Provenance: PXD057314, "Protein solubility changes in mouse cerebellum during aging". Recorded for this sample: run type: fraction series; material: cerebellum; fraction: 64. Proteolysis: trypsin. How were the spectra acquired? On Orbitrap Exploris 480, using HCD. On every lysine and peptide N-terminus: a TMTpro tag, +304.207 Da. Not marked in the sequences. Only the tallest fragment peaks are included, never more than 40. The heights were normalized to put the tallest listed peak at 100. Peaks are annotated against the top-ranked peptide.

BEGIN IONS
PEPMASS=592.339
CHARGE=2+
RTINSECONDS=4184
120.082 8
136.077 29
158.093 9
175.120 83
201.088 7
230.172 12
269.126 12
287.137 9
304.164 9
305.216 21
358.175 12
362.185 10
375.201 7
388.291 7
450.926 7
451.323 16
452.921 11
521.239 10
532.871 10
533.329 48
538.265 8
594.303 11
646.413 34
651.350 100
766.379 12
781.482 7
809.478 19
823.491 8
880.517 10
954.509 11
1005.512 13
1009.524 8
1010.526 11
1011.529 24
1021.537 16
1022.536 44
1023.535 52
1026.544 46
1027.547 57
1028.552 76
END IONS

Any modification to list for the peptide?
The answer is no.

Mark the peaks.
Y immonium (136.08) | y1-NH3 (158.09) | y1 (175.12) | int. AE (201.09) | y2-NH3 (287.14) | y2 (304.16) | tag ion (305.22) | y3-NH3 (358.18) | y3 (375.20) | y4-NH3 (521.24) | b2 (533.33) | y4 (538.27) | b3 (646.41) | y5 (651.35) | y6 (766.38) | a4 (781.48) | b4 (809.48) | b5 (880.52)

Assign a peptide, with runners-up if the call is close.
IDIYAER [near certain]

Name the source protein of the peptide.
ATPase MORC2A (Morc2a, Q69ZX6), residues 48 to 54.

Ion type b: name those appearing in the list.
b2, b3, b4 and b5.

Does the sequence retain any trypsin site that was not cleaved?
No missed sites.